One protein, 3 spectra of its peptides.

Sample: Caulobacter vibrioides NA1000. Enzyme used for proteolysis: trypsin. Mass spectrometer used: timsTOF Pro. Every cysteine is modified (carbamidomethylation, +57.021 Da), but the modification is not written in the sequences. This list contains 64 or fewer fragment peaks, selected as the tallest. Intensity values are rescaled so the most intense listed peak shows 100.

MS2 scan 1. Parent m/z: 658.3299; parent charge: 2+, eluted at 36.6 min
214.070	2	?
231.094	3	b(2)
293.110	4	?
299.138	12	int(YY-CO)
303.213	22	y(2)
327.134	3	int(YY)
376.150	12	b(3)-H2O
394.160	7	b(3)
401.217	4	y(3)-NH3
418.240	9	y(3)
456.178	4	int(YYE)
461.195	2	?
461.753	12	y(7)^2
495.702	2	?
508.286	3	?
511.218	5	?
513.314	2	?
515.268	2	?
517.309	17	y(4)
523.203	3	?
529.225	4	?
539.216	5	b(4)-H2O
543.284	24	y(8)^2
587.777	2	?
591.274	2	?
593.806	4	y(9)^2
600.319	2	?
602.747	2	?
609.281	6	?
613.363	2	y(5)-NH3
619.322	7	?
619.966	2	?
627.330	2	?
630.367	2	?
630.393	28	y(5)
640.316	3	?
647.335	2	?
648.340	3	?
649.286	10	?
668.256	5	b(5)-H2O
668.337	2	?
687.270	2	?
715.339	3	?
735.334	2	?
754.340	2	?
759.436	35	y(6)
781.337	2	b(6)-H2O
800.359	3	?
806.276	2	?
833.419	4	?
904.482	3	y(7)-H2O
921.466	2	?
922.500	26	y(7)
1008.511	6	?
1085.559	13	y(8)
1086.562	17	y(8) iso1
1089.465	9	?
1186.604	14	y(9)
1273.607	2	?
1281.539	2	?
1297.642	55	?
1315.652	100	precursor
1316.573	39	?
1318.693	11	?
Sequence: ETYYELVDKR
How sure: near certain

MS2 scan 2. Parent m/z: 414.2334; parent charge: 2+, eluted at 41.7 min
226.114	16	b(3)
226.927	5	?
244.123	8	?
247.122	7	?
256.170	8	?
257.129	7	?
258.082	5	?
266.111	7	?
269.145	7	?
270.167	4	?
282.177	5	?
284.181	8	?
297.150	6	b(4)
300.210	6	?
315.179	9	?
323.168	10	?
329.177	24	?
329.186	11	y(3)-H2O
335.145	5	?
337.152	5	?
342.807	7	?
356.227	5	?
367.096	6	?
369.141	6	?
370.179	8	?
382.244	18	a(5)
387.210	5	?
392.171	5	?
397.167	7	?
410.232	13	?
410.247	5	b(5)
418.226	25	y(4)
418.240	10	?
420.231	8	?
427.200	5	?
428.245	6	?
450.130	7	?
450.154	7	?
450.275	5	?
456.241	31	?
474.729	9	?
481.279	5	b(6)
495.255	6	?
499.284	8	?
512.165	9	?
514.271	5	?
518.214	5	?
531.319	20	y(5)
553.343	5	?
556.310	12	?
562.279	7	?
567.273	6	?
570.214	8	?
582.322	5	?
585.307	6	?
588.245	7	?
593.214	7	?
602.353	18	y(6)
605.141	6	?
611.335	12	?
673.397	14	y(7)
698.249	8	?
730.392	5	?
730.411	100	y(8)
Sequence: PGAALAEAK
How sure: near certain

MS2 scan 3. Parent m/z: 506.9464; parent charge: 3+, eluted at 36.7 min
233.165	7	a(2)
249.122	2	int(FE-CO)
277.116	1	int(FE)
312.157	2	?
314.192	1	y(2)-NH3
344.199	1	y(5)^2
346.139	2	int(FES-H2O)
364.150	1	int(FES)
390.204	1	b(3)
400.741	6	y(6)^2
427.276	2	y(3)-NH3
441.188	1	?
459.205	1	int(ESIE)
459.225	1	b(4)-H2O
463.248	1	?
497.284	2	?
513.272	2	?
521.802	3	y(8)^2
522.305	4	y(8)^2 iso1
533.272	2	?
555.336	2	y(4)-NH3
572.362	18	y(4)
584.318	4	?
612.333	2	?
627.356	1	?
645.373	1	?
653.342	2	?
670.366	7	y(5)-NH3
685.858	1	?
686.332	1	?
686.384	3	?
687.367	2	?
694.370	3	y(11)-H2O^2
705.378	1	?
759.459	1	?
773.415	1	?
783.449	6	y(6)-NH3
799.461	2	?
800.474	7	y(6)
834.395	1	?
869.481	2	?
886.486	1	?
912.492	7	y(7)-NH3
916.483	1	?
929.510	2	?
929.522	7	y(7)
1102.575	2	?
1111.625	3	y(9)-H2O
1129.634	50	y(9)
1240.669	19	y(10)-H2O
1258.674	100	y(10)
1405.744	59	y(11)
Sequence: LFESIELDQIRR
How sure: near certain

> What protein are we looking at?
4-hydroxyphenylpyruvate dioxygenase (CCNA_02616, A0A0H3CB33).

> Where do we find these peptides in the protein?
PGAALAEAK (146-154), ETYYELVDKR (269-278), LFESIELDQIRR (339-350).

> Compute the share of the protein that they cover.
Coverage = 31/357 residues = 9%.